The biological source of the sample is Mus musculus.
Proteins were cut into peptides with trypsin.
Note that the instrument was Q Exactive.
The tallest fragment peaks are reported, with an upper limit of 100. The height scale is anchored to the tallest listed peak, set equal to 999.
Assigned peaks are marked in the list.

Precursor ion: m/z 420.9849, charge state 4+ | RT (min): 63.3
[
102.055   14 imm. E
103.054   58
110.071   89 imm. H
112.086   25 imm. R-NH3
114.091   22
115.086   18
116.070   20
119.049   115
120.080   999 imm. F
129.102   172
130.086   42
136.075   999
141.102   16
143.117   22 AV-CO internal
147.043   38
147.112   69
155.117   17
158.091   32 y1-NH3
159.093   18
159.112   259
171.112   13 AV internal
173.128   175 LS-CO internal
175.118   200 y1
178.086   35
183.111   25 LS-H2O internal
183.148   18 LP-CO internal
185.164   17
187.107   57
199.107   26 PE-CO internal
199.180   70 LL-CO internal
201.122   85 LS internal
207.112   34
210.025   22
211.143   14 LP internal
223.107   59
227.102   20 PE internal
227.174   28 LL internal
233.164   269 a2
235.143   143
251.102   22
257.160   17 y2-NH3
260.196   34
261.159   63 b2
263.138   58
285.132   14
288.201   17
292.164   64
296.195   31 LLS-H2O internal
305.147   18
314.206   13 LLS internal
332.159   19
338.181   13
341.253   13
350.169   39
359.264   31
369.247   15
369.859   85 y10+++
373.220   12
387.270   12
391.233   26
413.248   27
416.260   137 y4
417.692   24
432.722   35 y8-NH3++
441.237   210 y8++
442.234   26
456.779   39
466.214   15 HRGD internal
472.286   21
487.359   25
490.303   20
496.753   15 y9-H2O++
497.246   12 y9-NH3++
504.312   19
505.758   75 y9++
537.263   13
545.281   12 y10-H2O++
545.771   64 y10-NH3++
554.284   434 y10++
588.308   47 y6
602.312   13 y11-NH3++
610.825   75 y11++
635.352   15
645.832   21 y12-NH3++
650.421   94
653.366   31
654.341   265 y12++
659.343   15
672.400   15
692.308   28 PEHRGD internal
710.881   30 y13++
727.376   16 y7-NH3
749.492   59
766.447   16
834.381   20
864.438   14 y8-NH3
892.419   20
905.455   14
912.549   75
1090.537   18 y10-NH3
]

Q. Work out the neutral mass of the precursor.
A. M = (m/z − 1.00728) × 4 = 1679.910 Da.

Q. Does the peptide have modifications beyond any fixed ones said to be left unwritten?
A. No, nothing to report.

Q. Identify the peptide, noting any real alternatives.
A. FLLSLPEHRGDAAVR
Confidence in the match: almost certain

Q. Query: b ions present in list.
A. b2.

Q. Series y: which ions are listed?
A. y1, y4, y6, y8, y9, y10, y11, y12 and y13.